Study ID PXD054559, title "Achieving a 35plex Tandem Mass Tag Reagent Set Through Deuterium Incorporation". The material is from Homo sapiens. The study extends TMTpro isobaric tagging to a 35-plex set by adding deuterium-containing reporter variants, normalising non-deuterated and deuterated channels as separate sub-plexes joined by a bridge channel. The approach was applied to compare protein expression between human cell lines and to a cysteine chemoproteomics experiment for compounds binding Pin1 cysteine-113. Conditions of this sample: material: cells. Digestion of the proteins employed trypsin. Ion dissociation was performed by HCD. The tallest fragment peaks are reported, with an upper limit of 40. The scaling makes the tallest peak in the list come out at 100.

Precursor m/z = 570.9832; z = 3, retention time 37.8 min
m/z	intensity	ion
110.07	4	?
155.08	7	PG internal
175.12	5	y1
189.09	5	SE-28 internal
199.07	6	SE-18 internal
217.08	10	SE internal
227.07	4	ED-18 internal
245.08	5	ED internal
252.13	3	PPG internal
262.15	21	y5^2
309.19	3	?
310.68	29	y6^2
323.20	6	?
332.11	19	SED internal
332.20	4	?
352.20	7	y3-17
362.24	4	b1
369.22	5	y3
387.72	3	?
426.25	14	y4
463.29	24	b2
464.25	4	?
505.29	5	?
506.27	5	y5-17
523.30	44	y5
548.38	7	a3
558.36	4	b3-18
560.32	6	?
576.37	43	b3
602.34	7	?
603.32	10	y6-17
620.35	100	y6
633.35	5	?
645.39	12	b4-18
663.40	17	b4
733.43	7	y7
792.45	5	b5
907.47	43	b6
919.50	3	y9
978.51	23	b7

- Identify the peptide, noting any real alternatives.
  (tmtpro)-GTISEDALPPGPPR
Estimated probability: 0.99